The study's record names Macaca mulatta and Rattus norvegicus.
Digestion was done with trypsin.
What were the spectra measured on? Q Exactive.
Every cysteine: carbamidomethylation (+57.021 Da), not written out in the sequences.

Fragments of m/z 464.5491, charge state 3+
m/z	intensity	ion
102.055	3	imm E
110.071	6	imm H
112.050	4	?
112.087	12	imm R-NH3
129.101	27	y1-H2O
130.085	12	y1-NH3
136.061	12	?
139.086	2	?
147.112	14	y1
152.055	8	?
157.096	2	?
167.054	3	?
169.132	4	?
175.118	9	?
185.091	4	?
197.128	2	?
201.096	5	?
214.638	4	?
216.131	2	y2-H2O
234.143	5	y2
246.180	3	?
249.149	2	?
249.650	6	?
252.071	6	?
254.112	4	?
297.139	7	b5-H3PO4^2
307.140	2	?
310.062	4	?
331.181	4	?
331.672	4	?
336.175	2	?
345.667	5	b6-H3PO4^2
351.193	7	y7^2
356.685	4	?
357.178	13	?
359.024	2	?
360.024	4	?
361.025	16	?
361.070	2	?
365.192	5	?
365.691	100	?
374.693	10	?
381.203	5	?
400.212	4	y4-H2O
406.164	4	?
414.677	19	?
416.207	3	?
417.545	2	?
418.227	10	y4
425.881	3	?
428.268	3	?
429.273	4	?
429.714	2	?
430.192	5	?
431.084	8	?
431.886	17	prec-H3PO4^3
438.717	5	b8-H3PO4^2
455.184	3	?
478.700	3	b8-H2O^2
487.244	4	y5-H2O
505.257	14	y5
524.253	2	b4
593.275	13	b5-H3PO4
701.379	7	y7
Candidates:
1. TERHS[Phospho]PVSPSSK (confidence 0.98)
Mods: phosphorylation on S5 | Formula: C54H91N18O23P | Precursor mass error: +0.9 ppm | Backbone bonds with an ion: 6 of 11 | Observed mass: 1390.625 Da | Order taken from the database: T1-H4, P6-V7, P9-S10